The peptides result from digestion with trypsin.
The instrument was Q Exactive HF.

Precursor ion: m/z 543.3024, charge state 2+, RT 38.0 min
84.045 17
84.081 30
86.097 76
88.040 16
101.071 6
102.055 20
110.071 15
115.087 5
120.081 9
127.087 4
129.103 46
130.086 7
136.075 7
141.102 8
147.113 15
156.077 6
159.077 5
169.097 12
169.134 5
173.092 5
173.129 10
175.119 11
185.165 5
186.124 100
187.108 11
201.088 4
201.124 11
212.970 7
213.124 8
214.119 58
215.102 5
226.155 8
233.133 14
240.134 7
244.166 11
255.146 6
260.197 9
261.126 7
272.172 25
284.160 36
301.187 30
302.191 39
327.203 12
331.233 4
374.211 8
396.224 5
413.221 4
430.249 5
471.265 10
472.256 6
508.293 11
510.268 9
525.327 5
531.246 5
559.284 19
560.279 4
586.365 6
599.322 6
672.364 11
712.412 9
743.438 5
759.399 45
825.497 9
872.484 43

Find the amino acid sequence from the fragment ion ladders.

Given a precursor m/z of 543.3024 and a charge of 2+, the neutral mass equals 1084.590 Da.

y series, C-terminal residue first, counted from water plus a proton (19.018):
y1 175.119: +156.101 = R
y2 272.172: +97.053 = P
y4 472.256: +200.084 = maybe A + E; order not shown
y5 559.284: +87.028 = S
y6 672.364: +113.080 = L/I
y7 759.399: +87.035 = S
y8 872.484: +113.085 = L/I
Final y -> MH+: 213.11 = maybe G + R, or N + V; order not shown

b ions in order from the N-terminus, measured from a proton (1.007):
b2 214.119: +213.112 = maybe G + R, or N + V; order not shown
b3 327.203: +113.084 = L/I

So far the sequence reads [213.112 Da]LSLS[200.084 Da]PR, with masses in place of the unread parts. Leu and Ile weigh the same, so both are written L.

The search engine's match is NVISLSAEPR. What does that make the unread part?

The gap of 213.112 is NV, calculated 213.111.
The gap of 200.084 is AE, calculated 200.080.
Total: 1084.588 Da calculated, 1084.590 Da from the precursor.

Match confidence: 0.99
What each peak is: 175.119 (y1 +R), 272.172 (y2 +P), 472.256 (y4 +AE), 559.284 (y5 +S), 672.364 (y6 +L), 759.399 (y7 +S), 872.484 (y8 +I), 214.119 (b2 +NV), 327.203 (b3 +I), 255.146 (y2-17), 396.224 (b4-18), 186.124 (a2), 159.077 (SA internal), 173.092 (AE-28 internal), 173.129 (IS-28 internal), 201.088 (AE internal), 201.124 (IS internal), 84.045 (imm. E-18), 86.097 (imm. L/I), 102.055 (imm. E)